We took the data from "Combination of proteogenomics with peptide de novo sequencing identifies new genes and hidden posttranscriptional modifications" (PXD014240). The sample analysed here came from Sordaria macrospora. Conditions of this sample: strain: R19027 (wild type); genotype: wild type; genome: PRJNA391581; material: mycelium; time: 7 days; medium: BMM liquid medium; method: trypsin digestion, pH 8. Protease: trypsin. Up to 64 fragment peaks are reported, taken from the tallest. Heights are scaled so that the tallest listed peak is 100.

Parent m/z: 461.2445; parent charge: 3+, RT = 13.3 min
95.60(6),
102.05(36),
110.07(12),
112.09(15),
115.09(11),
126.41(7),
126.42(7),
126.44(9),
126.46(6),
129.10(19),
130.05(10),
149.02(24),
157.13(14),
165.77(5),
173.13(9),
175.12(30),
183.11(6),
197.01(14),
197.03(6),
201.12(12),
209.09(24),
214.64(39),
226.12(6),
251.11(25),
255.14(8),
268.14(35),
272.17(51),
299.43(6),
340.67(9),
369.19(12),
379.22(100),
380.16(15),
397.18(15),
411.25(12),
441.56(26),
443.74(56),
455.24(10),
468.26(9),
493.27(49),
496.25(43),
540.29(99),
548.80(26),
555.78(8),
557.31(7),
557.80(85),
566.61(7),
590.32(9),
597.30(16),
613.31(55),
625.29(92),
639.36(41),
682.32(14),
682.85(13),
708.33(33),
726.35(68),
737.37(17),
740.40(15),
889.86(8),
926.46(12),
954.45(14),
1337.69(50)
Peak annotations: 175.12 = y1 +R | 272.17 = y2 +P | 214.64 = y3 2+ +R | 557.31 = y4 +E | 379.22 = y6 2+ +TV | 443.74 = y7 2+ +E | 493.27 = y8 2+ +V | 557.80 = y9 2+ +E | 268.14 = b2 +[Gln->pyro-Glu]-QR | 397.18 = b3 +E | 496.25 = b4 +V | 625.29 = b5 +E | 726.35 = b6 +T | 954.45 = b8 +VE | 555.78 = b9 2+ +R | 255.14 = y2-NH3 | 411.25 = y3-NH3 | 540.29 = y4-NH3 | 639.36 = y5-NH3 | 740.40 = y6-NH3 | 548.80 = y9-H2O 2+ | 251.11 = b2-NH3 | 380.16 = b3-NH3 | 708.33 = b6-H2O | 369.19 = a3 | 468.26 = a4 | 597.30 = a5 | 926.46 = a8 | 455.24 = prec-H2O 3+ | 173.13 = internal-TV-CO | 183.11 = internal-TV-H2O | 201.12 = internal-TV | 102.05 = imm E | 112.09 = imm R-NH3
Proposed sequence: [Gln->pyro-Glu]-QREVETVERPR (99%)
Elemental formula: C57H96N20O20; Calculated monoisotopic mass: 1380.7110 Da; Mass error: +0.5 ppm; Explained intensity: 74%; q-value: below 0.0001; Source protein: DUF8035 domain-containing protein (SMACR_01312, A0A8S8ZXL7); Protein positions: 70-80; Taxon: Sordaria macrospora